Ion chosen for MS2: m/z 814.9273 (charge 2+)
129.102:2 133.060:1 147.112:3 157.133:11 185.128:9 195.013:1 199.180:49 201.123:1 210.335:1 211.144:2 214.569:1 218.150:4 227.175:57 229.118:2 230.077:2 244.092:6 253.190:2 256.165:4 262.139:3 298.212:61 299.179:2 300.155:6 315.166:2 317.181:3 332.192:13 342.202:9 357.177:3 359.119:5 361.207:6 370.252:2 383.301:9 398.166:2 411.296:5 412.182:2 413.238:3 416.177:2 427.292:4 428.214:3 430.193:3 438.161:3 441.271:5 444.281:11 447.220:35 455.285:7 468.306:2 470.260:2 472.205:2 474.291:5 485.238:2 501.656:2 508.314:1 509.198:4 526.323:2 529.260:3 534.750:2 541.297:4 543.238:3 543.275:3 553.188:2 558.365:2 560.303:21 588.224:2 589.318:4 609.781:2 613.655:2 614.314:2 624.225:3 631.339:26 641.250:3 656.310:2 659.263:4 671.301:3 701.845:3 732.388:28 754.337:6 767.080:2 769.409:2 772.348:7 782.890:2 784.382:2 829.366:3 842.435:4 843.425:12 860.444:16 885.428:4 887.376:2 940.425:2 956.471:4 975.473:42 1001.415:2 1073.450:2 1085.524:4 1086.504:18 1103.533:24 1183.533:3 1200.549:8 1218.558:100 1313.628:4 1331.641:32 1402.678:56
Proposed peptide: LIAIDQDQTAIDNAK
Match probability: 50%
Could also be: LLAIDQDQTAIDNAK, 50%
Observed mass: 1627.840 Da
Ions assigned, assuming the first: 129.10 -> y1-18 | 147.11 -> y1 | 157.13 -> internal IA-28 | 185.13 -> internal IA | 199.18 -> a2 | 201.12 -> y2-17 | 218.15 -> y2 | 227.18 -> b2 | 229.12 -> internal ID | 230.08 -> internal DN | 244.09 -> internal DQ | 298.21 -> b3 | 300.16 -> internal AID | 315.17 -> y3-17 | 332.19 -> y3 | 357.18 -> internal IDQ | 359.12 -> internal DQD | 383.30 -> a4 | 411.30 -> b4 | 413.24 -> internal IAID | 416.18 -> internal DQTA | 428.21 -> internal AIDQ | 430.19 -> y4-17 | 447.22 -> y4 | 472.21 -> internal IDQD | 508.31 -> b5-18 | 526.32 -> b5 | 543.28 -> y5-17 | 560.30 -> y5 | 609.78 -> y11^2 | 614.31 -> y6-17 | 631.34 -> y6 | 701.85 -> y13^2 | 732.39 -> y7 | 769.41 -> b7 | 842.44 -> y8-18 | 843.43 -> y8-17 | 860.44 -> y8 | 975.47 -> y9 | 1085.52 -> y10-18 | 1086.50 -> y10-17 | 1103.53 -> y10 | 1200.55 -> y11-18 | 1218.56 -> y11 | 1313.63 -> y12-18 | 1331.64 -> y12 | 1402.68 -> y13

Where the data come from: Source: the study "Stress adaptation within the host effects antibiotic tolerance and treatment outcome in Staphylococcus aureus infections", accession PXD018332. This one is from Staphylococcus aureus. The study asks how host-mediated stress (acidic pH, neutrophils, murine abscesses) and antibiotic treatment promote antibiotic-tolerant persisters in Staphylococcus aureus. Proteomics of insoluble protein fractions was used to link protein aggregation with dormancy and regrowth. Conditions of this sample: extract: insoluble protein fraction, trypsin digest. Digestion: trypsin. The data come from Q Exactive.